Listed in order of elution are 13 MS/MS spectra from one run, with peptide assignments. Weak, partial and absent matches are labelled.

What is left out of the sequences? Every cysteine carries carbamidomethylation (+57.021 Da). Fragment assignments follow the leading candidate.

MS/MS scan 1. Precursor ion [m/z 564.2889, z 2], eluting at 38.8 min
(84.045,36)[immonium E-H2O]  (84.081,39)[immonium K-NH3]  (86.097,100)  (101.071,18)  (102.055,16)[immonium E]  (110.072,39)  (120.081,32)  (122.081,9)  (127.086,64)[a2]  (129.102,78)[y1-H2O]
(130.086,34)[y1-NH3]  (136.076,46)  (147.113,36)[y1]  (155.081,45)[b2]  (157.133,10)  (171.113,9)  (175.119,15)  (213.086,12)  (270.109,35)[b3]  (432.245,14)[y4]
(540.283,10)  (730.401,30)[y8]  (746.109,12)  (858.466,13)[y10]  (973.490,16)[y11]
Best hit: GPDGAGAAVEGVK - 90%
Explained intensity: 59%; Precursor neutral mass: 1126.563 Da; Order taken from the database: G1-P2, G4-A5, G6-V9, E10-V12

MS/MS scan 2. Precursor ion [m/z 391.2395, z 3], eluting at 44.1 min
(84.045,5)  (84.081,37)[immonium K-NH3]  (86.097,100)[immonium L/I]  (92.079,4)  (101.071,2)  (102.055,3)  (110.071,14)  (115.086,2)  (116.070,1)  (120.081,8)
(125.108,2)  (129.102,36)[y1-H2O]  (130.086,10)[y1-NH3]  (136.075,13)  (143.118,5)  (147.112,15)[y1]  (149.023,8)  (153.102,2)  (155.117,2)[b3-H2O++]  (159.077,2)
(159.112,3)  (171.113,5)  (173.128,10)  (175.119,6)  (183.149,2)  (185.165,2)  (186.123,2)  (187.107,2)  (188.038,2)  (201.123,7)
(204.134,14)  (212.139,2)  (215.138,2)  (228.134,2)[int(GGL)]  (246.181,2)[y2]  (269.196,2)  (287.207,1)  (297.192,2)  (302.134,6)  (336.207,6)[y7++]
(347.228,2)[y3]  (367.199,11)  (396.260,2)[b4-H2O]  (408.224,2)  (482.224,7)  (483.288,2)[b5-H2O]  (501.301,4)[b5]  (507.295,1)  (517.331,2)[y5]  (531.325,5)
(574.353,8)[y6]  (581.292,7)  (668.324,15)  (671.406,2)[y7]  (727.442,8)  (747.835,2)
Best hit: KVVSSPGGLTVK - 99%
Explained intensity: 54%; Precursor neutral mass: 1170.697 Da; Order taken from the database: K1-S5, G8-L9

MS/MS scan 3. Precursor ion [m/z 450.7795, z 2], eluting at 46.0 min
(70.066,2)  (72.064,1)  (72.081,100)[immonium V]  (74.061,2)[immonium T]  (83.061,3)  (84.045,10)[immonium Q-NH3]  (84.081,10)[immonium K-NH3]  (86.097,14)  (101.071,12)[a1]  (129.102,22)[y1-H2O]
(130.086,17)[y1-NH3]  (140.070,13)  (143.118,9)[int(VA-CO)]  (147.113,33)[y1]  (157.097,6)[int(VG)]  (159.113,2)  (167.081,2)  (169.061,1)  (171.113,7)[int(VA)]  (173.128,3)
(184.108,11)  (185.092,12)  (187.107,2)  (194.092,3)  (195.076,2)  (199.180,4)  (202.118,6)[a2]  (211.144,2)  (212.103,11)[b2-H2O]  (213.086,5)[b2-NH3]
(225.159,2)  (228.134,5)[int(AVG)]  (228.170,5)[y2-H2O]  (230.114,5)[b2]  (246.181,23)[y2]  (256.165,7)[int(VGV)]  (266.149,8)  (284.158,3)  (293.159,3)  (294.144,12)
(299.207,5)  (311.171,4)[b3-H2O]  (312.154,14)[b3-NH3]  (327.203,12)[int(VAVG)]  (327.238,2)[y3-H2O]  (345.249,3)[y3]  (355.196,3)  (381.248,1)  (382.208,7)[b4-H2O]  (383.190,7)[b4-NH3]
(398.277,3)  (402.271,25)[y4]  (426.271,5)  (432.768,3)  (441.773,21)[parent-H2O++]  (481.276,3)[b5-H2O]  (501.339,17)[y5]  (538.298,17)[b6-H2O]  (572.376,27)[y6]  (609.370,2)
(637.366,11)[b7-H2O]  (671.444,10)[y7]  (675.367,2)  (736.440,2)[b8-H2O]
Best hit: QTVAVGVVK - 99%
Explained intensity: 79%; Precursor neutral mass: 899.544 Da; Order taken from the database: Q1-T2

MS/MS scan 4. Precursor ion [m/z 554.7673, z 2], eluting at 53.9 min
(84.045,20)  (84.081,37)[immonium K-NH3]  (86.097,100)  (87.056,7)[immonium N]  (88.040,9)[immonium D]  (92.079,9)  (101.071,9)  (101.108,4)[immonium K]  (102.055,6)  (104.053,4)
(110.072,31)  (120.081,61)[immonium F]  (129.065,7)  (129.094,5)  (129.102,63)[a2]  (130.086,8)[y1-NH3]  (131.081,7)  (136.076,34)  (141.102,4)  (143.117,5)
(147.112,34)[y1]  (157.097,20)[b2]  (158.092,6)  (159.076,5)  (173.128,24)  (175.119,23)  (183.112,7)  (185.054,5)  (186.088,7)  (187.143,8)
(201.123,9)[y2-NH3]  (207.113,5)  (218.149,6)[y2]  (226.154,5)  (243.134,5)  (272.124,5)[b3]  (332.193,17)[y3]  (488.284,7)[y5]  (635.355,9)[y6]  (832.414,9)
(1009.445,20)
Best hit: VGDSDFGVNAK - 99%
Explained intensity: 45%; Precursor neutral mass: 1107.520 Da; Order taken from the database: V1-G2, S4-D5, G7-V8

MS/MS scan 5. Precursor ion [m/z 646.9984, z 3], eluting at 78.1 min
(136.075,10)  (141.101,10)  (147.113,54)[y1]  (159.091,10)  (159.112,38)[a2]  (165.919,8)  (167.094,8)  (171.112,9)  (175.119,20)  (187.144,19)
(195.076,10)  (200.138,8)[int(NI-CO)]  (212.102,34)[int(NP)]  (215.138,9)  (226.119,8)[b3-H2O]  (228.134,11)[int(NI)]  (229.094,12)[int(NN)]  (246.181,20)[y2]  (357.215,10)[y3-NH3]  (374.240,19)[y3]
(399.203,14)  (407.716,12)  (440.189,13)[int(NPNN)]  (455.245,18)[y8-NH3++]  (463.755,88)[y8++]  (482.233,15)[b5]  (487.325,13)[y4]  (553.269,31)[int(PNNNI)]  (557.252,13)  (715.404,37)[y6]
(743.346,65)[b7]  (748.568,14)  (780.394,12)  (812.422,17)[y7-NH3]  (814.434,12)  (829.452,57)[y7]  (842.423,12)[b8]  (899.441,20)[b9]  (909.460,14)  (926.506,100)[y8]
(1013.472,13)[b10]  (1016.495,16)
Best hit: SVGHTFNVGNPNNNIQVK - 99%
Explained intensity: 76%; Precursor neutral mass: 1937.973 Da; Order taken from the database: S1-T5, F6-N7

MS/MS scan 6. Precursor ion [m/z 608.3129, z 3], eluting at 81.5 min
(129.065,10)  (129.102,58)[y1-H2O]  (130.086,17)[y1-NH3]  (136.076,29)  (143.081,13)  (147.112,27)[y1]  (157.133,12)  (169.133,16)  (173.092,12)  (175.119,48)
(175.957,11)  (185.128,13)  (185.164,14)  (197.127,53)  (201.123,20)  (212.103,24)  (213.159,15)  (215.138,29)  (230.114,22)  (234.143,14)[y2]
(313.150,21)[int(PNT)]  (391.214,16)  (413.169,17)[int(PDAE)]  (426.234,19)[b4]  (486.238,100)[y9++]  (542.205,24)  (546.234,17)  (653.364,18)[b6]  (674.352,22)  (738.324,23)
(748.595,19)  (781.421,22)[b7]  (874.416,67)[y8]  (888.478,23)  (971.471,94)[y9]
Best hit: LPNTLNQAPPDAEEVSK - 90%
Explained intensity: 50%; Precursor neutral mass: 1821.917 Da; Order taken from the database: L1-T4, L5-N6, P10-V15

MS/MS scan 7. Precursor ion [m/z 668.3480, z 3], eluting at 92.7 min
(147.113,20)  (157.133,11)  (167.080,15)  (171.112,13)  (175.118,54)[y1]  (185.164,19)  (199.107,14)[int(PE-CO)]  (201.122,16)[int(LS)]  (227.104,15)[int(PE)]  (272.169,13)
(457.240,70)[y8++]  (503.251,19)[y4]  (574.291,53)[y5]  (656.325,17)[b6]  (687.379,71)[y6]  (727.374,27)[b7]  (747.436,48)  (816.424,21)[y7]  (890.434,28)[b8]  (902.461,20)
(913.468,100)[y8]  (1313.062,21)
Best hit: KVQADNAYLSPELAEQAR - 99%
Explained intensity: 74%; Precursor neutral mass: 2002.022 Da; Order taken from the database: K1-N6, L9-S10, E15-A17

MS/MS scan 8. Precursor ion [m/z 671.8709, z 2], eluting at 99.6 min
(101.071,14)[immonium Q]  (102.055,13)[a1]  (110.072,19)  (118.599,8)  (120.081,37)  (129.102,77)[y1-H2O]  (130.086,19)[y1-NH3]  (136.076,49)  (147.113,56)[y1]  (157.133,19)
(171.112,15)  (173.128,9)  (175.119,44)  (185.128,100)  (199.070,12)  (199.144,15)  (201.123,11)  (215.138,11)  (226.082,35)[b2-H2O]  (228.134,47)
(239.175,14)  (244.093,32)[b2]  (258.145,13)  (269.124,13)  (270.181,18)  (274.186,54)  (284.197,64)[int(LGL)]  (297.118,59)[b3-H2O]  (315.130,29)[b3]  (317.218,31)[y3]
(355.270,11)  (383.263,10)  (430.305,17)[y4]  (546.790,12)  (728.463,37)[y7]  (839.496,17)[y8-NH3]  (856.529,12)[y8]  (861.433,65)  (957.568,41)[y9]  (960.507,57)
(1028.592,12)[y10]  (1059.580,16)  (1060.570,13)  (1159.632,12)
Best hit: ENAATQGLQLGLK - 99%
Explained intensity: 45%; Precursor neutral mass: 1341.727 Da; Order taken from the database: E1-N2, G7-Q9, G11-L12

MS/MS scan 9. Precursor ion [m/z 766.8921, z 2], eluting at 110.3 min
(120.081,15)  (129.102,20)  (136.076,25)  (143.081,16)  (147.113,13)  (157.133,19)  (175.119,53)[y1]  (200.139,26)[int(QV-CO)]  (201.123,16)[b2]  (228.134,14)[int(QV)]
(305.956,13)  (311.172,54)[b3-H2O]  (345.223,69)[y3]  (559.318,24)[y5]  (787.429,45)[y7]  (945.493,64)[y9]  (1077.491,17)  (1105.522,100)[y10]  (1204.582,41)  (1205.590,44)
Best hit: ISQVCGTLDVDGLR - 99%
Explained intensity: 68%; Precursor neutral mass: 1531.770 Da; Order taken from the database: I1-S2, Q3-V4, G6-T7, L8-D9, V10-D11, G12-L13

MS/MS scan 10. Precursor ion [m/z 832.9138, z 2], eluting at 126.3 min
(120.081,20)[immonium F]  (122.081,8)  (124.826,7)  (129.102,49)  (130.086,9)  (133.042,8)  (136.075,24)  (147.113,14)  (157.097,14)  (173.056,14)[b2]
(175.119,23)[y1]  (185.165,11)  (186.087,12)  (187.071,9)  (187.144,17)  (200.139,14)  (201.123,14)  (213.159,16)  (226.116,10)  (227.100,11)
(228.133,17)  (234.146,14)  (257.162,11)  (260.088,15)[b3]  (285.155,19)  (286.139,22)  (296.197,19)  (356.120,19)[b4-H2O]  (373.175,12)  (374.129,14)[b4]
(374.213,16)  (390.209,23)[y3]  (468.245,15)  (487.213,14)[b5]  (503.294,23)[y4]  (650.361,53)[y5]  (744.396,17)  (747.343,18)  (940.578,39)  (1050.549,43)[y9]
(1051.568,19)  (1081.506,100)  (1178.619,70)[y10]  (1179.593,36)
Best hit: DGSNIQDTALFINTR - 99%
Explained intensity: 35%; Precursor neutral mass: 1663.813 Da; Order taken from the database: D1-G2, D7-L10, N13-T14

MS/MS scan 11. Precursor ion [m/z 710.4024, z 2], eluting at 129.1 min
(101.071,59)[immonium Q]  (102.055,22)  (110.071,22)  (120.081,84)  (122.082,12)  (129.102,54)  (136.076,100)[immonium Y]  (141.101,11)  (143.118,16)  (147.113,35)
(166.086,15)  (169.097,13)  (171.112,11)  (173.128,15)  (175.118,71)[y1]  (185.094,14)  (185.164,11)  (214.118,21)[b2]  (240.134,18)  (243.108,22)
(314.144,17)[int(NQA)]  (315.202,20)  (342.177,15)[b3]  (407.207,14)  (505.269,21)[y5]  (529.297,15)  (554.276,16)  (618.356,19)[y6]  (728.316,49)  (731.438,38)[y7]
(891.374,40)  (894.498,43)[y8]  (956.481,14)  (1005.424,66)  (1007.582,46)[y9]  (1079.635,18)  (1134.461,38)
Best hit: VNQAIYLLTTGAR - 50%; or VNQAIYLITTGAR - 50%
The sequence fits with Ile and with Leu.
Precursor neutral mass: 1418.790 Da

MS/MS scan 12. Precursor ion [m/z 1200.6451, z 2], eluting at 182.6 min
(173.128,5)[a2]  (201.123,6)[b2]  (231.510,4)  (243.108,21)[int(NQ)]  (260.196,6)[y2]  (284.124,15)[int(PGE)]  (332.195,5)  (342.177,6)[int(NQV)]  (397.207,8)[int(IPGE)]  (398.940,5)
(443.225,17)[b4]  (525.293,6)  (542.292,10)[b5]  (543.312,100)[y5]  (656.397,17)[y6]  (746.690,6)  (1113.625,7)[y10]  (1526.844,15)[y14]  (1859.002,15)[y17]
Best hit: SLNQVGQFTAQIQTLDIPGEIK - 90%
Explained intensity: 91%; Precursor neutral mass: 2399.276 Da; Order taken from the database: S1-L2, N3-Q4, G6-F8, T9-I12, Q13-D16, P18-E20, I21-K22

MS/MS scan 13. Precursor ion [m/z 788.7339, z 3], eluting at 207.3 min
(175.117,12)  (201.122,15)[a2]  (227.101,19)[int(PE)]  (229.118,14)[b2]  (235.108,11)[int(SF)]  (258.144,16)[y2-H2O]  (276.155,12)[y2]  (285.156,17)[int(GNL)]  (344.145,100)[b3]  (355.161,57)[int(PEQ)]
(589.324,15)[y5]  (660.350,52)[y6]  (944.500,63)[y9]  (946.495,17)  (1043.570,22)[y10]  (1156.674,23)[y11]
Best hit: LDDIPEQSFYLVGNLAEAIEK - 90%
Explained intensity: 94%; Precursor neutral mass: 2363.180 Da; Order taken from the database: L1-D2, I4-Y10, G13-L15, E17-I19, E20-K21

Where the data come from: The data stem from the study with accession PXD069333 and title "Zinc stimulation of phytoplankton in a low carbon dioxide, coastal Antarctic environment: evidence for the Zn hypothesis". Shipboard incubation experiments with natural coastal Antarctic phytoplankton communities tested whether zinc, iron and vitamin B12 limit growth. Seawater was amended with iron, zinc, B12, combinations, or the iron chelator desferrioxamine B, and the biomass was analysed by metaproteomics to detect zinc and iron stress proteins. The sample: organism: marine phytoplankton community (marine metagenome); material: seawater particulate biomass on GFF filter; setting: coastal Antarctic surface ocean, shipboard incubation; treatment: iron. Digested with trypsin. Which instrument? Orbitrap Fusion.